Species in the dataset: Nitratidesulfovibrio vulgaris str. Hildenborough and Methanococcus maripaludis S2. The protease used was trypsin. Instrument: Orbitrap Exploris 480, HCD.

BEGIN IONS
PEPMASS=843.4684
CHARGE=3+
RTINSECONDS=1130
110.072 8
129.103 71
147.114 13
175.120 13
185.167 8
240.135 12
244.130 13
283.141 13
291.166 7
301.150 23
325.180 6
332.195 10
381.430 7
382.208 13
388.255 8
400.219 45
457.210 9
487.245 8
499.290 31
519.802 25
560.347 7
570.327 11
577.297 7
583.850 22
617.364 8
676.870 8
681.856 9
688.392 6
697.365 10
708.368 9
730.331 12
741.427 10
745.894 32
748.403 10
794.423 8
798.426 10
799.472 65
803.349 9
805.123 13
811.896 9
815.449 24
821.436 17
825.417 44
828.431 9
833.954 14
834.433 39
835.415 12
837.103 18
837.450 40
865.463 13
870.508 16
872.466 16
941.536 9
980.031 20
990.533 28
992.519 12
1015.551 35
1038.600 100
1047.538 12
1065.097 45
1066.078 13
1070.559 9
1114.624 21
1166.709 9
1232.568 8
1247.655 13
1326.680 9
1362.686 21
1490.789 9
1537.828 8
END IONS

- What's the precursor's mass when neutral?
  2527.383 Da; that is (m/z − 1.00728) times 3.

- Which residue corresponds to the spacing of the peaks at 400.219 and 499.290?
  The gap comes to 99.071. The residue that fits is valine (V), residue mass 99.068.

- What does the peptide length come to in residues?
  25 residues.

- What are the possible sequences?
  1) DGKVVASKFDTVDKPAAPAAATQLK (prob. 99%)

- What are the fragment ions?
  y1-H2O	129.103
y1	147.114
internal PAA	240.135
internal DK	244.130
b3-H2O	283.141
b3	301.150
b4-H2O	382.208
y3	388.255
b4	400.219
b5	499.290
y11²⁺	519.802
y5	560.347
b6	570.327
y12²⁺	583.850
b13²⁺	681.856
y15²⁺	741.427
b14²⁺	745.894
b15²⁺	794.423
y8	799.472
y24³⁺	805.123
b16-NH3²⁺	821.436
precursor-H2O³⁺	837.450
b17²⁺	865.463
y9	870.508
y17²⁺	872.466
y10	941.536
y19²⁺	980.031
y20²⁺	1015.551
y11	1038.600
b10	1047.538
y21²⁺	1065.097
y22²⁺	1114.624
y12	1166.709
b12	1247.655
b13	1362.686
b14	1490.789